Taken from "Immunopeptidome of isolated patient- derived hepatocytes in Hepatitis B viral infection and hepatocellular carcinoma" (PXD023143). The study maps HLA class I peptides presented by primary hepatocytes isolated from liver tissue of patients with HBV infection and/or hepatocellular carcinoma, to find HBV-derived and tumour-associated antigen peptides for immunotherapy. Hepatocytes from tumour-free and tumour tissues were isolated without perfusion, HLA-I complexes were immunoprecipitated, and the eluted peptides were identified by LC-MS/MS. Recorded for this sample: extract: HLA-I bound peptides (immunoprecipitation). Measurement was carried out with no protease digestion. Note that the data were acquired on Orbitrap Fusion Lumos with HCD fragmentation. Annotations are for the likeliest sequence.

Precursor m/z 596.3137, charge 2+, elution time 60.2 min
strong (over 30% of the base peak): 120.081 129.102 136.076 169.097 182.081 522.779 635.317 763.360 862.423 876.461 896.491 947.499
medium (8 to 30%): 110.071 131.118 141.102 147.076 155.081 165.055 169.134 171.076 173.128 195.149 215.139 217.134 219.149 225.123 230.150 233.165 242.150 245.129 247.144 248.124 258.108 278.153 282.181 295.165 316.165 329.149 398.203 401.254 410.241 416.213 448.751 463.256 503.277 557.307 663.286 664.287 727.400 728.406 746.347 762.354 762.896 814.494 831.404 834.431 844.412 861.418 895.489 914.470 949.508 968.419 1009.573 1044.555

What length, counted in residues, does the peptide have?
11 residues.

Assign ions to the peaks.
278.15 is y2+ +KM, 635.32 is y6+, 876.46 is y8+ +LQ, 947.50 is y9+ +A, 1044.56 is y10+ +P, 522.78 is y10++, 245.13 is b2+ +FP, 316.17 is b3+ +A, 557.31 is b5+ +LQ, 914.47 is b9+, 746.35 is y7-NH3+, 217.13 is a2+, 282.18 is internal PAL, 410.24 is internal PALQ, 120.08 is F immonium

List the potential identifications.
1. FPALQGAQTKM (confidence 0.99)

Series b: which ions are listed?
b2, b3, b5 and b9.

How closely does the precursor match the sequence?
m/z calculated: 596.3132. Resulting error: +0.9 ppm.

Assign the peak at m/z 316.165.
At m/z 316.165 the ion is b3+, which denotes the first 3 residues (FPA), charge 1+.

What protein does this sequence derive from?
Tryptophan--tRNA ligase, cytoplasmic (WARS1, P23381), residues 340 to 350.